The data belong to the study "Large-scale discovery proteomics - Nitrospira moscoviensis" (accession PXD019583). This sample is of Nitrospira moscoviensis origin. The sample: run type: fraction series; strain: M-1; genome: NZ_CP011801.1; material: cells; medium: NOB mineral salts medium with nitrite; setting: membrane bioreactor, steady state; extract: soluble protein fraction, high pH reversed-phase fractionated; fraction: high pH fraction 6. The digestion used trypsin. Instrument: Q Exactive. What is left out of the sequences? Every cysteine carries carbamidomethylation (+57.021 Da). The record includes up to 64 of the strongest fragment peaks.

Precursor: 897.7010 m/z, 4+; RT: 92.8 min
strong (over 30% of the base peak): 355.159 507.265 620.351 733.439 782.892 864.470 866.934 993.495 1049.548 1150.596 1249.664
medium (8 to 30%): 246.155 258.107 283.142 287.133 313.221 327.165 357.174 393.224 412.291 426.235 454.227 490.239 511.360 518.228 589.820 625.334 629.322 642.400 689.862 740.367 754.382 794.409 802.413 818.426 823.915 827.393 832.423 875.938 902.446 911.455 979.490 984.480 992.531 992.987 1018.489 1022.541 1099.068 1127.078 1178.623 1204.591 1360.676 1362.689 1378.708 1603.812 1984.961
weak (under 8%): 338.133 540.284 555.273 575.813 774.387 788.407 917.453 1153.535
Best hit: KAIVVMGADHGVAEEGVSAYPQEVTGQMLLNFAR, 99%
Mods: none
Calculated monoisotopic mass: 3586.7912 Da
Error: -4.5 ppm
Share of listed intensity explained: 82%
Bonds covered: 24 of 33
Annotated peaks: {"246.155": "y2 +AR", "393.224": "y3 +F", "507.265": "y4 +N", "620.351": "y5 +L", "733.439": "y6 +L", "864.470": "y7 +M", "992.531": "y8 +Q", "1049.548": "y9 +G", "1150.596": "y10 +T", "575.813": "y10++", "1603.812": "y14", "802.413": "y14++", "313.221": "b3 +KAI", "412.291": "b4 +V", "511.360": "b5 +V", "642.400": "b6 +M", "1022.541": "b10", "540.284": "b11++ +G", "1178.623": "b12 +V", "589.820": "b12++", "1249.664": "b13 +A", "625.334": "b13++", "1378.708": "b14 +E", "689.862": "b14++", "754.382": "b15++ +E", "782.892": "b16++ +G", "832.423": "b17++ +V", "875.938": "b18++ +S", "911.455": "b19++ +A", "1984.961": "b20 +Y", "992.987": "b20++", "490.239": "y4-NH3", "774.387": "b16-NH3++", "823.915": "b17-NH3++", "866.934": "b18-H2O++", "902.446": "b19-H2O++", "984.480": "b20-NH3++", "258.107": "QE internal", "287.133": "TGQ internal", "355.159": "PQE internal", "357.174": "QEV internal", "454.227": "PQEV internal", "555.273": "PQEVT internal", "993.495": "b20++ 13C"}